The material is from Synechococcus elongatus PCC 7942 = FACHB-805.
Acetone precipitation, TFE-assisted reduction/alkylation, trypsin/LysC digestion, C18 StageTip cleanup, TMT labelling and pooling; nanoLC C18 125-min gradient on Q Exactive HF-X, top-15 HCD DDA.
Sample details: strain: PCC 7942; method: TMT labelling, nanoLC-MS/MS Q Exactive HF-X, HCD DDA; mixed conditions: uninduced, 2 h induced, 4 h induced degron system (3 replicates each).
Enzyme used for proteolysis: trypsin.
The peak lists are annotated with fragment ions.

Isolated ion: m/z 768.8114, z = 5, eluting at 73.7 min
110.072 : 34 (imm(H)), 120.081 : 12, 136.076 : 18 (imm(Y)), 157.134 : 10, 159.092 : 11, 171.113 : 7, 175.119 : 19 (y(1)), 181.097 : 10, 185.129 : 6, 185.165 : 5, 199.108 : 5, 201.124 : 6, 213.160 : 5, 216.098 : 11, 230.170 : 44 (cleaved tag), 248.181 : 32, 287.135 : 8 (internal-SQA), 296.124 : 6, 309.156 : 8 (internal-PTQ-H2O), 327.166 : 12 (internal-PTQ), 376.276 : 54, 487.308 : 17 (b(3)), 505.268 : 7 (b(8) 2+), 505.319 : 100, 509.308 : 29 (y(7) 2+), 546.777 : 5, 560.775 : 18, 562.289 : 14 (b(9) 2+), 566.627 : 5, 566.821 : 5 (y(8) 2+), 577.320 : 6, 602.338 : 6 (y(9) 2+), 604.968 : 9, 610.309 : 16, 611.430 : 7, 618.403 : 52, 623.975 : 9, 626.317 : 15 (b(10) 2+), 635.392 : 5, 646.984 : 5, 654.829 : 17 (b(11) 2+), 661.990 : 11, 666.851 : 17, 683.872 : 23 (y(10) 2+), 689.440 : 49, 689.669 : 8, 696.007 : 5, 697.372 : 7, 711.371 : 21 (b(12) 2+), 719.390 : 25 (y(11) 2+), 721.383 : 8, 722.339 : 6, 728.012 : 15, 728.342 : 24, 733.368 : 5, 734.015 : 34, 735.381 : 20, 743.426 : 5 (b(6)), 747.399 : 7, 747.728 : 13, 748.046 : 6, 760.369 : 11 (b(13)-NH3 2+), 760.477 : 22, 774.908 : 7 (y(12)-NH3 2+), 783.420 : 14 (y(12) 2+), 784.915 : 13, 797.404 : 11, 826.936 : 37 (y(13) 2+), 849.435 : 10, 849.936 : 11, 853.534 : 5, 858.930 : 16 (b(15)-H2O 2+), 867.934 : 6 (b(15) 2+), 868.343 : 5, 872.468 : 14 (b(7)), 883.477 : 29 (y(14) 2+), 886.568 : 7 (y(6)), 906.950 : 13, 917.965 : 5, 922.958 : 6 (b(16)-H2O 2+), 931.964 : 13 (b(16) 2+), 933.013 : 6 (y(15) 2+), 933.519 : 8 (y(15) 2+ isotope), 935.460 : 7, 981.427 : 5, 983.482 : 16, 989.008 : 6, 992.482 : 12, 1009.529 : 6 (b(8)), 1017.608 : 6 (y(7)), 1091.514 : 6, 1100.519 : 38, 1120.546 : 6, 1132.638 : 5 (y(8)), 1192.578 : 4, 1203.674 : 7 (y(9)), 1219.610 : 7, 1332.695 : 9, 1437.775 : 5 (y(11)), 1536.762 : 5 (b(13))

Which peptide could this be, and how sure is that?
[TMT6plex]-SAVANAEHNQGLDPTQLVISQAYADMGPSLK[TMT6plex]R
Estimated confidence: 0.99

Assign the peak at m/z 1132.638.
The signal at m/z 1132.638 corresponds to y(8), namely the last 8 residues (DMGPSLKR), charge 1+.

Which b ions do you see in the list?
b3, b6, b7, b8, b9, b10, b11, b12, b13, b15 and b16.

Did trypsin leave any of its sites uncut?
No cut occurred after K31, so the count is 1.